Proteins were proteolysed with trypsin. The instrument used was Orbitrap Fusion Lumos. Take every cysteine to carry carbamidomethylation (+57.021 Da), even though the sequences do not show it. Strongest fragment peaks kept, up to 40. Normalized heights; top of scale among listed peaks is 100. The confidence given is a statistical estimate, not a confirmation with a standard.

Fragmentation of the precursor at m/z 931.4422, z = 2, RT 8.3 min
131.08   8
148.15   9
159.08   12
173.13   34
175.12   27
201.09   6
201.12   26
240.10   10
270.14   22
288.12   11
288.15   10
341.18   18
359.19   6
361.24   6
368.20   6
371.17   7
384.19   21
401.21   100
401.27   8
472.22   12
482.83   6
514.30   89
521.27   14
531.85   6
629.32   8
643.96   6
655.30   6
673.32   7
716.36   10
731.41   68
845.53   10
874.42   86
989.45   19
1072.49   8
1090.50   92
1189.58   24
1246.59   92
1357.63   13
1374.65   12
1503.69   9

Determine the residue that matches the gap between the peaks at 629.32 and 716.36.
Between the peaks lies a gap of 87.04, matching serine (S), for which the residue mass is 87.03.

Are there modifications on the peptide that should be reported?
No, none to report.

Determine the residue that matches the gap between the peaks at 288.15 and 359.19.
Spacing 71.04 -> alanine (A), residue mass 71.04.

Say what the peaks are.
SA-CO internal 131.08; SA internal 159.08; a2+ 173.13; y1+ 175.12; AE internal 201.09; b2+ 201.12; b3-H2O+ 270.14; SAE internal 288.12; b3+ 288.15; b4-H2O+ 341.18; b4+ 359.19; y3-NH3+ 384.19; y3+ 401.21; y4+ 514.30; y5+ 629.32; b7-H2O+ 655.30; b7+ 673.32; y6+ 716.36; y8+ 874.42; y9+ 989.45; y10-H2O+ 1072.49; y10+ 1090.50; y12+ 1246.59; y13-NH3+ 1357.63; y13+ 1374.65; y14+ 1503.69

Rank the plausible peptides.
SLSAEQGVTDGTSDIPER
How sure: very strong, 99%

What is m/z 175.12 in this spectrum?
That peak, m/z 175.12, is y1+: the last residue (R), charge 1+.